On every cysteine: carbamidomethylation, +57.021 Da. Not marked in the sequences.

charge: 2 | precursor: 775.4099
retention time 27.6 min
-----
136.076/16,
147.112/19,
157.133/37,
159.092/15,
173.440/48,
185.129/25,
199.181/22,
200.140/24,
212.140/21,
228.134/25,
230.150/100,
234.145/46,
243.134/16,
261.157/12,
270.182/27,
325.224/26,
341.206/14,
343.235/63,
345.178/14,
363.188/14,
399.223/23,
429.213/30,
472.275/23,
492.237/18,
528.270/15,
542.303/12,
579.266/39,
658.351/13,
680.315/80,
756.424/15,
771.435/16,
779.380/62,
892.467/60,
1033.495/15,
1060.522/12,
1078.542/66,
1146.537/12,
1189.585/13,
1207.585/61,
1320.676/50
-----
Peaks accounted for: 147.112 is y_1 +K; 234.145 is y_2 +S; 363.188 is y_3 +E; 492.237 is y_4 +E; 579.266 is y_5 +S; 680.315 is y_6 +T; 779.380 is y_7 +V; 892.467 is y_8 +L; 1078.542 is y_9 +W; 1207.585 is y_10 +E; 1320.676 is y_11 +I; 230.150 is b_2 +TK; 343.235 is b_3 +I; 472.275 is b_4 +E; 658.351 is b_5 +W; 771.435 is b_6 +L; 345.178 is y_3-H2O; 1060.522 is y_9-H2O; 1189.585 is y_10-H2O; 212.140 is b_2-H2O; 325.224 is b_3-H2O; 243.134 is internal IE; 429.213 is internal IEW; 542.303 is internal IEWL; 159.092 is W immonium
Peptide call: TKIEWLVTSEESK
Confidence: 99%
Elemental formula: C69H112N16O24
Mass error: +1.1 ppm
Explained intensity: 73%
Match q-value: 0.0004
From protein: Uncharacterized protein (HMPREF0397_0003, D5R9W8)
Residues: 68-80
Species: Fusobacterium nucleatum
Neutral mass: 1548.805 Da
Order not fixed by the main ion series: T1-K2

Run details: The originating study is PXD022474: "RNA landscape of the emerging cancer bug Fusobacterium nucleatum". organism=Fusobacterium nucleatum subsp. nucleatum ATCC 23726. Recorded for this sample: strain: ATCC 23726. The sample was digested using trypsin. Fragmentation by HCD; spectra measured on Orbitrap Fusion.